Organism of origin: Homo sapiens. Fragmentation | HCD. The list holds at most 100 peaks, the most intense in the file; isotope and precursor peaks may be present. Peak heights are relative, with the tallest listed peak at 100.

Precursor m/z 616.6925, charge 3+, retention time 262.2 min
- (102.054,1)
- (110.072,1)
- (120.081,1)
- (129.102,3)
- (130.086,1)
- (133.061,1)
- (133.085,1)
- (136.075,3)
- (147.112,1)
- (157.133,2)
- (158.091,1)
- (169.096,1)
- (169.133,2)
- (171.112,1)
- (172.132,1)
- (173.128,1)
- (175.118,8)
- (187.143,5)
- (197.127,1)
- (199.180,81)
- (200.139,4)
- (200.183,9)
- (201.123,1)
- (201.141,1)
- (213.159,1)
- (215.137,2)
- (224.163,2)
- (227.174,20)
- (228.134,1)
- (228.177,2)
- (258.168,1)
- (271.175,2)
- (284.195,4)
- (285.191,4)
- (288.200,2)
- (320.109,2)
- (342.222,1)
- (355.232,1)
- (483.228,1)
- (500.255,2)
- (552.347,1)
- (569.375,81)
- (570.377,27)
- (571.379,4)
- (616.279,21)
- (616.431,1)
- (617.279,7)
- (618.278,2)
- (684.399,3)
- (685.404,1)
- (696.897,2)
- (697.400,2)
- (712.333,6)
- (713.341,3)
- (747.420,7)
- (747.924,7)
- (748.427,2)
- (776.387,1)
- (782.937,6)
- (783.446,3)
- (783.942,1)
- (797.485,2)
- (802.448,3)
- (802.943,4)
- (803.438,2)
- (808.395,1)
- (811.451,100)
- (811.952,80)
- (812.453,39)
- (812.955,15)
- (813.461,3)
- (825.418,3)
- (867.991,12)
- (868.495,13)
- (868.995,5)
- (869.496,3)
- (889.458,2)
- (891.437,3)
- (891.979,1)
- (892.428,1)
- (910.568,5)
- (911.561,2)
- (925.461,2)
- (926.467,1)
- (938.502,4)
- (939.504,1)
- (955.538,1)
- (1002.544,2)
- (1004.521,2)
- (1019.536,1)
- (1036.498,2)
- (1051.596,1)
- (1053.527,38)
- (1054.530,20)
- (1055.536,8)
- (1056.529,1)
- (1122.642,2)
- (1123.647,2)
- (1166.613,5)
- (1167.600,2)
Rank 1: IIGATNRPDIIDPAILR (99%)
PTMs: none | Chemical formula: C82H142N24O24 | Calculated monoisotopic mass: 1847.0629 Da | Cleavages seen: 12 of 16 | Source protein: Transitional endoplasmic reticulum ATPase (VCP, P55072) | Residues: 619-635 | Protein's organism: Homo sapiens | Neutral mass: 1847.056 Da | Order not fixed by the main ion series: N6-R7, P8-D9, P13-I15
Peak identities: 175.118 y_1; 288.200 y_2; 569.375 y_5; 285.191 y_5^2; 684.399 y_6; 797.485 y_7; 910.568 y_8; 1122.642 y_10; 696.897 y_12^2; 747.420 y_13^2; 782.937 y_14^2; 811.451 y_15^2; 867.991 y_16^2; 227.174 b_2; 284.195 b_3; 355.232 b_4; 938.502 b_9; 158.091 y_1-17; 271.175 y_2-17; 552.347 y_5-17; 802.448 y_15-18^2; 199.180 a_2; 169.096 int. PA; 171.112 int. IG; 483.228 int. NRPD; 200.183 a_2+i; 228.177 b_2+i; 570.377 y_5+i; 571.379 y_5+2i; 685.404 y_6+i; 697.400 y_12^2+i; 747.924 y_13^2+i; 748.427 y_13^2+2i; 783.446 y_14^2+i; 783.942 y_14^2+2i; 802.943 y_15-18^2+i; 803.438 y_15-18^2+2i; 811.952 y_15^2+i; 812.453 y_15^2+2i; 812.955 y_15^2+3i; 868.495 y_16^2+i; 868.995 y_16^2+2i; 869.496 y_16^2+3i; 939.504 b_9+i; 1123.647 y_10+i